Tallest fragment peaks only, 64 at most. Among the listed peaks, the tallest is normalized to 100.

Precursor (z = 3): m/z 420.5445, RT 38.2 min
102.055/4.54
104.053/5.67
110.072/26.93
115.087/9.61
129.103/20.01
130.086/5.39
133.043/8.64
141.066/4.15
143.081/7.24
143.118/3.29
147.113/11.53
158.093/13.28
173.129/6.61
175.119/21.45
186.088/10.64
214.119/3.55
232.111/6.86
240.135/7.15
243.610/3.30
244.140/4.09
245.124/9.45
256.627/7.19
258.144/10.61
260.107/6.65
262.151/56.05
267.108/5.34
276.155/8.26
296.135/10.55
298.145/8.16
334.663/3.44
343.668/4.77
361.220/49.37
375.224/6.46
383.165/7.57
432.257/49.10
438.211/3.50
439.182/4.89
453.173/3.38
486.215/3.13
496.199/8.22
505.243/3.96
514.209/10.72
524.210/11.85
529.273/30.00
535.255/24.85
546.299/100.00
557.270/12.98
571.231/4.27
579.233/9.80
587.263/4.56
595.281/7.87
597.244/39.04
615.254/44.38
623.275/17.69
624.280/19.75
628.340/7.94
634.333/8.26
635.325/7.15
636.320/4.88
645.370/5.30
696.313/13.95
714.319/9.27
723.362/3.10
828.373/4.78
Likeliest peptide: TGHSMTVNAVSR
Est. probability: 0.99
Competing matches: none close
PTMs: none
Chemical formula: C50H86N18O18S
Error: +2.3 ppm
Share of listed intensity explained: 67%
Backbone bonds with an ion: 9 of 11
Neutral mass: 1258.612 Da
Fragment assignments:
* 175.12 = y1
* 262.15 = y2
* 361.22 = y3
* 432.26 = y4
* 546.30 = y5
* 645.37 = y6
* 296.14 = b3
* 383.17 = b4
* 514.21 = b5
* 615.25 = b6
* 714.32 = b7
* 828.37 = b8
* 158.09 = y1-NH3
* 244.14 = y2-H2O
* 245.12 = y2-NH3
* 529.27 = y5-NH3
* 628.34 = y6-NH3
* 141.07 = b2-H2O
* 496.20 = b5-H2O
* 597.24 = b6-H2O
* 696.31 = b7-H2O
* 486.22 = a5
* 587.26 = a6
* 186.09 = internal-NA
* 214.12 = internal-VN
* 240.14 = internal-AVS-H2O
* 258.14 = internal-AVS
* 104.05 = immonium M
* 110.07 = immonium H
Another precursor seems to contribute: AEHEGVVC(cam)VEK (3+, m/z 419.54): y1 147.11, y2 276.16, y3 375.22, b5 524.21, y4 535.26, b6 623.28

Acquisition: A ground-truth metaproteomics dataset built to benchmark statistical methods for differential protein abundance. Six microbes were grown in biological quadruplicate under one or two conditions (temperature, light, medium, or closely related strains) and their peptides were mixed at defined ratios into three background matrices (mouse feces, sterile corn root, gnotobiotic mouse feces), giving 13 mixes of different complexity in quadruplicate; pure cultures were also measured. Proteolysis was carried out with trypsin. The fragmentation method was HCD, and the measurements were made on Orbitrap Exploris 480.